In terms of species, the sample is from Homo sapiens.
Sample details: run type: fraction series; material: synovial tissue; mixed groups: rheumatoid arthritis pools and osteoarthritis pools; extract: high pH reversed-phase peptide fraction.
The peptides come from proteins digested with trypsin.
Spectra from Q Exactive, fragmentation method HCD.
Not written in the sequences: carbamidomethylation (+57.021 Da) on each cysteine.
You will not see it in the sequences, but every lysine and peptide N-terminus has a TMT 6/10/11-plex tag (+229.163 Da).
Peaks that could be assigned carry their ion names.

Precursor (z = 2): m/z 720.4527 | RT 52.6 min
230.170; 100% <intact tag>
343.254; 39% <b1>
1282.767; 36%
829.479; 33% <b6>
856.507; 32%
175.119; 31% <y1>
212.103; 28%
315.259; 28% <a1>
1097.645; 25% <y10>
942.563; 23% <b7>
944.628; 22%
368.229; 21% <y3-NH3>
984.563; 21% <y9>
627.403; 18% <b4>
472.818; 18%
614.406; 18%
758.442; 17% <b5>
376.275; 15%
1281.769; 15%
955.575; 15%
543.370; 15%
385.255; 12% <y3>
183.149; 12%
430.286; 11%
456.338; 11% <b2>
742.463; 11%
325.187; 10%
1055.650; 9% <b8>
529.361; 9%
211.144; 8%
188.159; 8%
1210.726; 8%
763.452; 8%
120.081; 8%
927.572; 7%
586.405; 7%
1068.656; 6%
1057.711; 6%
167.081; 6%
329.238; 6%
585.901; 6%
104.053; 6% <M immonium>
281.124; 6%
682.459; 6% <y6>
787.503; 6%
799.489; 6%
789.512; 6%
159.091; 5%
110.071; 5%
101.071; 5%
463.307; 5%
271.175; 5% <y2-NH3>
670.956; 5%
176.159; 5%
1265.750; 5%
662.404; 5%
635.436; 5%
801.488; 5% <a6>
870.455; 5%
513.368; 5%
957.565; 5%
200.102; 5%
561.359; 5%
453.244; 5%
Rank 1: LIGNMALLPIR (confidence 0.99)
Modified residues: only the fixed ones
Chemical formula: C63[13C]4H119N16[15N]O15S
Calculated monoisotopic mass: 1438.8897 Da
Mass error: +0.8 ppm
From protein: Actin-related protein 2/3 complex subunit 3 (ARPC3, O15145)
Protein positions: 15-25
Observed mass: 1438.891 Da